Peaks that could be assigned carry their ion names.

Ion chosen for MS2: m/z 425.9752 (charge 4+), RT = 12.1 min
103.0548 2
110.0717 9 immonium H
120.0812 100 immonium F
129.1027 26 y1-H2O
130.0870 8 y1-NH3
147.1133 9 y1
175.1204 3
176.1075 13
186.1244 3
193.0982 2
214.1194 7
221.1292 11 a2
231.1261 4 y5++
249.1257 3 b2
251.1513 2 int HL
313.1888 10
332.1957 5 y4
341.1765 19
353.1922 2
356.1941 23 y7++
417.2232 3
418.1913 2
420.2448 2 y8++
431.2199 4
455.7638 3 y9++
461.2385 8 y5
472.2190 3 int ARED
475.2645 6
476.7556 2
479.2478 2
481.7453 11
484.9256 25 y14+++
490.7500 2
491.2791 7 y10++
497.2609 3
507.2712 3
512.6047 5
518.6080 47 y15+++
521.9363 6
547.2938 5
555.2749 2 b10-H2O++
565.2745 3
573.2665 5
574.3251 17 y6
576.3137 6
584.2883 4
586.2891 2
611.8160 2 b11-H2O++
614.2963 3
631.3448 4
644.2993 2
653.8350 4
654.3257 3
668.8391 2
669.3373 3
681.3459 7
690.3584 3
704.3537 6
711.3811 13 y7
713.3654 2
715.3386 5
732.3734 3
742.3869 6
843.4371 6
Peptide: FTAREDAAKHLEGGAK (very strong, 99%)
Modifications: none | Formula: C73H117N23O24 | Matched intensity: 63%

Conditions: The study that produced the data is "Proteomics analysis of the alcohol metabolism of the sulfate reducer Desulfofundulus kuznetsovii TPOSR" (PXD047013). Sample from Desulfofundulus sp. TPOSR. The sample: strain: TPOSR (DSM 110707); genome: GCF_011393055.1; material: cells; treatment: lactate (20 mM) as electron donor; time: mid-exponential phase. Enzyme: trypsin. The mass spectrometer used was Orbitrap Exploris 480, with HCD as the fragmentation method.